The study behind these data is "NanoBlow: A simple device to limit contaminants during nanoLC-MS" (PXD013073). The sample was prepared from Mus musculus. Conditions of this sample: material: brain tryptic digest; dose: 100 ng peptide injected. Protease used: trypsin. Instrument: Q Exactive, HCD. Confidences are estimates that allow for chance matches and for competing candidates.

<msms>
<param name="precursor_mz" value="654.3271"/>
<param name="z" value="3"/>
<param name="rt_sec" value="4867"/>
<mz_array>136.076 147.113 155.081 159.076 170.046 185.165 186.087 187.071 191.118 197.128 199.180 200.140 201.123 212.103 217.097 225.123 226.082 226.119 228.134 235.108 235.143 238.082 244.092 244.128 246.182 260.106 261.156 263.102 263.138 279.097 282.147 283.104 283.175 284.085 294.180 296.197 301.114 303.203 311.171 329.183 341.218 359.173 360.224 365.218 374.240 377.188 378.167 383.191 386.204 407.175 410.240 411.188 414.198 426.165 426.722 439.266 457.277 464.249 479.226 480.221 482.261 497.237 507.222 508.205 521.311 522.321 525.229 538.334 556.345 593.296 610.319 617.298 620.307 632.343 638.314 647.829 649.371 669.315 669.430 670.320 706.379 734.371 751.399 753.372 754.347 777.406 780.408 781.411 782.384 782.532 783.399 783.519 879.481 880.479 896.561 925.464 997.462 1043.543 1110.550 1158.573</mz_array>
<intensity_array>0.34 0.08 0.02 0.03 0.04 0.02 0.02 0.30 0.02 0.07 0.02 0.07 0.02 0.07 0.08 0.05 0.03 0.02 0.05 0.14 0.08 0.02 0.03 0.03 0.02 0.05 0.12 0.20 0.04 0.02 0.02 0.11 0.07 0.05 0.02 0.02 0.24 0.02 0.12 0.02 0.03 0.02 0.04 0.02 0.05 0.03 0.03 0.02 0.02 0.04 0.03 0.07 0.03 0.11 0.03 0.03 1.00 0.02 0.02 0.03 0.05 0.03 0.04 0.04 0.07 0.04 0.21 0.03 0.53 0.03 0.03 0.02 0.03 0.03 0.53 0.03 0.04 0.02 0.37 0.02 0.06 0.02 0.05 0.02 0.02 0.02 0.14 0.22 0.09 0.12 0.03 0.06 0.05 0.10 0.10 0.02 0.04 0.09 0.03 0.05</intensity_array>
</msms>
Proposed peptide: not identified
Measured neutral mass: 1959.959 Da